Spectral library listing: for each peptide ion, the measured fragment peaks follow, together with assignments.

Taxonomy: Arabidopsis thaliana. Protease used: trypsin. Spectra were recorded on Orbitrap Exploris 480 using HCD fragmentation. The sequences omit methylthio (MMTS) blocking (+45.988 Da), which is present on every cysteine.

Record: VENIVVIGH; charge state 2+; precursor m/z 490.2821
[
- 213.099 (100) y2
- 201.124 (95) a2
- 156.077 (72) y1
- 326.183 (67) y3
- 229.119 (67) b2
- 524.320 (52) y5
- 343.162 (49) b3
- 425.252 (44) y4
- 200.140 (37) internal NI-CO
- 327.205 (30) internal NIV
- 751.448 (24) y7
- 228.135 (24) internal NI
- 426.276 (16)
- 244.093 (16) internal EN
- 456.247 (11) b4
- 129.103 (10)
- 880.491 (10) y8
- 637.406 (10) y6
- 428.251 (10) a4
- 183.113 (9)
- 199.145 (9) internal VV
- 195.088 (8) y2-H2O
- 357.178 (7) internal ENI
- 411.223 (7)
- 227.301 (6)
- 312.229 (6) internal IVV
- 249.073 (5)
- 339.168 (5) internal ENI-H2O
- 226.083 (5) internal EN-H2O
- 438.238 (5) b4-H2O
- 213.160 (5) internal IV
- 393.215 (5)
- 336.168 (4)
- 311.173 (4)
- 510.294 (4)
- 538.289 (4) b5-NH3
- 171.150 (4) internal VV-CO
- 185.166 (4) internal IV-CO
- 555.315 (3) b5
- 506.310 (3)
- 120.081 (3)
- 439.221 (3) b4-NH3
- 891.461 (3)
- 167.093 (3)
- 539.356 (3)
- 147.113 (3)
- 410.242 (3)
- 130.087 (3)
- 596.378 (3)
- 863.476 (2)
- 359.202 (2)
- 369.251 (2) internal VVIG
- 734.423 (2) y7-NH3
- 122.010 (2)
- 478.315 (2)
- 777.304 (2)
- 221.078 (2)
- 308.173 (2) y3-H2O
- 928.413 (2)
- 277.069 (2)
- 294.147 (2)
- 553.214 (2)
- 171.114 (2) internal IG
- 227.286 (2)
]
Estimated confidence: 99%

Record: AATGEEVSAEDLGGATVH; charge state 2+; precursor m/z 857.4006
[
- 1056.498 (100) y11
- 156.077 (41) y1
- 1155.567 (36) y12
- 969.467 (32) y10
- 541.274 (27) y6
- 898.429 (26) y9
- 1284.610 (23) y13
- 654.359 (22) y7
- 769.385 (20) y8
- 417.163 (20) internal TGEE
- 288.120 (19) internal TGE
- 559.236 (17) b6
- 356.194 (16) y3
- 316.115 (15) internal GEE
- 541.226 (13) b6-H2O
- 159.077 (13) internal TG
- 187.072 (12) internal GE
- 1038.488 (12) y11-H2O
- 143.082 (11) b2
- 484.251 (11) y5
- 1470.672 (11) y15
- 255.146 (11) y2
- 412.184 (11) b5-H2O
- 516.231 (10)
- 883.418 (10)
- 430.194 (9) b5
- 244.130 (9) b3
- 640.295 (9) b7-H2O
- 283.141 (8) b4-H2O
- 784.349 (8)
- 259.093 (8) internal EE
- 359.157 (7) internal ATGE
- 658.306 (7) b7
- 1266.600 (7) y13-H2O
- 212.104 (6)
- 399.152 (6)
- 427.231 (6) y4
- 498.220 (6)
- 1413.654 (6) y14
- 488.199 (5)
- 384.189 (5)
- 199.109 (5)
- 880.419 (5) y9-H2O
- 1247.606 (5)
- 1433.703 (5)
- 415.183 (5) internal GEEV
- 341.146 (5)
- 965.485 (4)
- 569.257 (4)
- 701.311 (4)
- 488.237 (4)
- 727.328 (4) b8-H2O
- 514.214 (4)
- 587.266 (4)
- 1137.553 (4) y12-H2O
- 301.152 (4) b4
- 613.288 (4)
- 802.360 (4)
- 227.291 (4)
- 470.188 (4)
- 258.109 (4)
- 235.075 (4)
- 402.199 (4) a5
- 270.109 (4) internal TGE-H2O
]
Estimated confidence: 99%